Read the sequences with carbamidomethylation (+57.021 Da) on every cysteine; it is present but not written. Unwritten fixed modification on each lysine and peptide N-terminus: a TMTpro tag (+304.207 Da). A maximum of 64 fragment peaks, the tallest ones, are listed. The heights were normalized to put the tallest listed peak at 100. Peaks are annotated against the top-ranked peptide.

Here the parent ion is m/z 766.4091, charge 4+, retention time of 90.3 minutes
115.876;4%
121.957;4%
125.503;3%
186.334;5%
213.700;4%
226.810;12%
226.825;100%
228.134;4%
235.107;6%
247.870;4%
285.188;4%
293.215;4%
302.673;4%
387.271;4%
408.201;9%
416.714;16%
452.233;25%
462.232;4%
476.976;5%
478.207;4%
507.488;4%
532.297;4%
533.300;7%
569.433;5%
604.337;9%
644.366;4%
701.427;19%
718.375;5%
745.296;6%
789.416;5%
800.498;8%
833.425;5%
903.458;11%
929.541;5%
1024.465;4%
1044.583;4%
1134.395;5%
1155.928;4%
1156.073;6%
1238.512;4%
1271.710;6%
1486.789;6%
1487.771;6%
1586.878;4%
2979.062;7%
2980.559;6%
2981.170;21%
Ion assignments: y3 (387.27); y6 (701.43); y7 (800.50); y8 (929.54); y14 (1486.79); b2 (533.30); b3 (604.34); b4 (718.38); b6 (903.46)
Possible identities:
#1 NNANNAISFVQVSEGGLNEVSNILVR [0.90]
Mods: only the fixed ones
Bond coverage: 9 of 25
Order not fixed by the main ion series: N1-N2, N5-A6, I7-V12, S13-N18, S21-I23, L24-R26

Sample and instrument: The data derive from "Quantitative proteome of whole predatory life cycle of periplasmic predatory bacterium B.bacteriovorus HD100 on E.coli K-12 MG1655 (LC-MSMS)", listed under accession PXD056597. The analysed material came from Bdellovibrio bacteriovorus HD100. Experimental condition: strain: HD100 and K-12 MG1655; material: cell pellet; genotype: wild type; medium: Ca/HEPES buffer. The peptides result from digestion with trypsin. MS/MS acquired on Orbitrap Fusion Lumos.